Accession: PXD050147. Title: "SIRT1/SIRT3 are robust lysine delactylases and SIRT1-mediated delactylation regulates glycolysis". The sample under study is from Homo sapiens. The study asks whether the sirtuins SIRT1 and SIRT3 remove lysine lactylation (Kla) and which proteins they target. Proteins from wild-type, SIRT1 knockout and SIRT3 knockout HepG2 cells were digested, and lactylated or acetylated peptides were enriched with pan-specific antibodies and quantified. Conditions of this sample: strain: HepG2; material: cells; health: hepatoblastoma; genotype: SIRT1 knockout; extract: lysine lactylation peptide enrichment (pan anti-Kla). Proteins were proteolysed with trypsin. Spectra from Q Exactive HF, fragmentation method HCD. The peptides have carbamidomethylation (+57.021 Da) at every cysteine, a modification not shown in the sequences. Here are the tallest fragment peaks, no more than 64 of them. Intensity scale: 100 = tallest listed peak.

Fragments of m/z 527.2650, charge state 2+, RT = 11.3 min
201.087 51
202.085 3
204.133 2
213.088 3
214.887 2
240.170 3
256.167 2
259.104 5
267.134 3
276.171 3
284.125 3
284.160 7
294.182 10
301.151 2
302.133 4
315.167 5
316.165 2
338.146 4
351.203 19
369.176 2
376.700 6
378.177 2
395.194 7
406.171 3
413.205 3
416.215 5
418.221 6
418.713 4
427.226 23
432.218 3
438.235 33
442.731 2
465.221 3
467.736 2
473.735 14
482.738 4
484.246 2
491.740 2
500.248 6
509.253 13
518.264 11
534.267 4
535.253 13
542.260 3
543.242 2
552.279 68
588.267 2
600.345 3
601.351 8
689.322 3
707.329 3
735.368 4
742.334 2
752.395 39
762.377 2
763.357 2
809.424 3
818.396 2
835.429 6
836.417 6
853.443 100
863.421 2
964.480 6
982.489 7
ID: AETK(lac)NSGFK
Confidence: 90%
Modifications: lactylation on K4
Formula: C45H72N12O17
Bond coverage: 7 of 8
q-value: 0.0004
From protein: Negative elongation factor E (NELFE, P18615)
Species: Homo sapiens
Fragment annotation:
ion	m/z
b2	201.087
int NSG	259.104
y2-H2O	276.171
b3-H2O	284.125
y2	294.182
b3	302.133
int K(lac)N	315.167
y3	351.203
y6^2	376.700
int NSGF	406.171
int TK(lac)N	416.215
y7-H2O^2	418.221
y7-NH3^2	418.713
y7^2	427.226
y4	438.235
y8-H2O^2	482.738
b4-H2O	484.246
prec-H2O^2	518.264
y5-H2O	534.267
y5-NH3	535.253
y5	552.279
y6-NH3	735.368
b7-H2O	742.334
y6	752.395
y7-H2O	835.429
y7-NH3	836.417
y7	853.443
y8-H2O	964.480
y8	982.489